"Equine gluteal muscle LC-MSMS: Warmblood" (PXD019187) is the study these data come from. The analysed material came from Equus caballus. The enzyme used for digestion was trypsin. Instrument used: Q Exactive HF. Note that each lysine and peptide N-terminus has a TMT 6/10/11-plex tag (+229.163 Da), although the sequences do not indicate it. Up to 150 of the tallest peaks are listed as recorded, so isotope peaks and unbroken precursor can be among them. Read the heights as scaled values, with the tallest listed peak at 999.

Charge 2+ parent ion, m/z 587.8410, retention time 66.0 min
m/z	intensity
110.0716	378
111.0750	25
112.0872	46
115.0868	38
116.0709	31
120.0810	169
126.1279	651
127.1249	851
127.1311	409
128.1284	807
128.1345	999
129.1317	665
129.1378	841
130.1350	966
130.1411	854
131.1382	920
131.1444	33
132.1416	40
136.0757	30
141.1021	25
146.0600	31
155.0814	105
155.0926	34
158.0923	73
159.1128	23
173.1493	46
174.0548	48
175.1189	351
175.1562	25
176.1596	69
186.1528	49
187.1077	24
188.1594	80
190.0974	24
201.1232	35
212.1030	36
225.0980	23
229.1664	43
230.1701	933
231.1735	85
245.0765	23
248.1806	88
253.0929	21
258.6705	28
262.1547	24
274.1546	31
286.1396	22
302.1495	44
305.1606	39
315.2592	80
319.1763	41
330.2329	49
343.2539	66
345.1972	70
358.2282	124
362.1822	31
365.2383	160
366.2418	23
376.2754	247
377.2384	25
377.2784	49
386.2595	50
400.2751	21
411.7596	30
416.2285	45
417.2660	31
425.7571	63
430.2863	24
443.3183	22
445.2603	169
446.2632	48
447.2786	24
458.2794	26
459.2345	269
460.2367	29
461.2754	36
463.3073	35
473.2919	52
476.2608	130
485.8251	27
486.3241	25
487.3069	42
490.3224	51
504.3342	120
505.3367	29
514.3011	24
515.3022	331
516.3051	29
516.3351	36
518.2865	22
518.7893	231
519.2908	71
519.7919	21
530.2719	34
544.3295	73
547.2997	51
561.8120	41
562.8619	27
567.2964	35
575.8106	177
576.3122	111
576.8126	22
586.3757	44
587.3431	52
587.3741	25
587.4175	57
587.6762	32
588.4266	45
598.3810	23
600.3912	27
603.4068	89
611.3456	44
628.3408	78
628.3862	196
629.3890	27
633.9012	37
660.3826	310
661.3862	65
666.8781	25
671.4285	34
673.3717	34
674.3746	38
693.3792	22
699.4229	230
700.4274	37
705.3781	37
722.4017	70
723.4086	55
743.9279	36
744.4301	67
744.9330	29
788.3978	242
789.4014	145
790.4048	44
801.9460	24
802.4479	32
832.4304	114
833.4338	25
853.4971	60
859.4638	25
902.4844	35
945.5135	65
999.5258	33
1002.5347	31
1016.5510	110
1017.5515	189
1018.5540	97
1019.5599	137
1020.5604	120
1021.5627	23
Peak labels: 112.0872 -> imm(R-NH3), 120.0810 -> imm(F), 126.1279 -> tag reporter, 127.1249 -> tag reporter, 127.1311 -> tag reporter, 128.1284 -> tag reporter, 128.1345 -> tag reporter, 129.1317 -> tag reporter, 129.1378 -> tag reporter, 130.1350 -> tag reporter, 130.1411 -> tag reporter, 131.1382 -> tag reporter, 131.1444 -> tag reporter, 132.1416 -> tag reporter+i, 158.0923 -> y1-NH3, 175.1189 -> y1, 230.1701 -> intact tag, 231.1735 -> intact tag+i, 274.1546 -> y5(2+), 286.1396 -> int GDL, 302.1495 -> int PGF, 305.1606 -> y2-NH3, 315.2592 -> a1, 343.2539 -> b1, 362.1822 -> y3-NH3, 400.2751 -> b2, 459.2345 -> y4-NH3, 460.2367 -> y4-NH3+i, 476.2608 -> y4, 487.3069 -> a3, 515.3022 -> b3, 516.3051 -> b3+i, 530.2719 -> y5-NH3, 547.2997 -> y5, 600.3912 -> a4, 628.3862 -> b4, 629.3890 -> b4+i, 660.3826 -> y6, 661.3862 -> y6+i, 671.4285 -> a5, 699.4229 -> b5, 700.4274 -> b5+i, 832.4304 -> y8, 833.4338 -> y8+i, 853.4971 -> b7
Hits:
1. LGDLAPGFR (prob. 0.99)
Formula: C51[13C]4H88N13[15N]O14; Precursor error: -2.9 ppm; Intensity explained: 66%; Bonds covered: 7 of 8; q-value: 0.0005; From protein: Perilipin-4 (PLIN4, A0A3Q2LFC7)